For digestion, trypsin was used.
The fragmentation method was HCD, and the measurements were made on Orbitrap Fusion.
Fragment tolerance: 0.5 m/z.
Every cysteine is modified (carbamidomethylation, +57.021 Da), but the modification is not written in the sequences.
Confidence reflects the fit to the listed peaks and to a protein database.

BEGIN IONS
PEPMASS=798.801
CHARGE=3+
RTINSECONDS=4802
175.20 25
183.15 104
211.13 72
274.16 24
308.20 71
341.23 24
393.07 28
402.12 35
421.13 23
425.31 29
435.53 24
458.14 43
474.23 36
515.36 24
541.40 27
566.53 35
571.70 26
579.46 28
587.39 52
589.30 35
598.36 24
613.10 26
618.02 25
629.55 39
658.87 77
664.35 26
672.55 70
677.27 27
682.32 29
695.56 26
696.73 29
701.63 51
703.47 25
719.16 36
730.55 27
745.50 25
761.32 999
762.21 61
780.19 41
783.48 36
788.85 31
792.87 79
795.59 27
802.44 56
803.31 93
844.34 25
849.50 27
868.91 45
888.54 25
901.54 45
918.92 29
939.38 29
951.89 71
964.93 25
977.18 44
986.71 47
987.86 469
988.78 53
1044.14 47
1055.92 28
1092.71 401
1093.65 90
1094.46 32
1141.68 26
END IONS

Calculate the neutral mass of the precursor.
In daltons, 2393.381, from (m/z − 1.00728) × 3.

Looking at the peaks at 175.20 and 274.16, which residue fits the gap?
Spacing 98.96 -> valine (V), residue mass 99.07.

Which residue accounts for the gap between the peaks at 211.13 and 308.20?
Between the peaks lies a gap of 97.07, matching proline (P), for which the residue mass is 97.05.

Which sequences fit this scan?
#1 IPPLPTQAALPAGGLEPVREIVR	confident

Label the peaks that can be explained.
175.20  y(1)
183.15  a(2)
211.13  b(2)
274.16  y(2)
308.20  b(3)
613.10  y(11)++
672.55  y(5)
761.32  y(22)+++
803.31  b(17)-H2O++
888.54  y(17)++
987.86  y(19)++
1044.14  y(20)++
1092.71  y(21)++

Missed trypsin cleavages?
1, C-terminal to R19.

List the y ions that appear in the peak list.
y1, y2, y5, y11, y17, y19, y20, y21 and y22.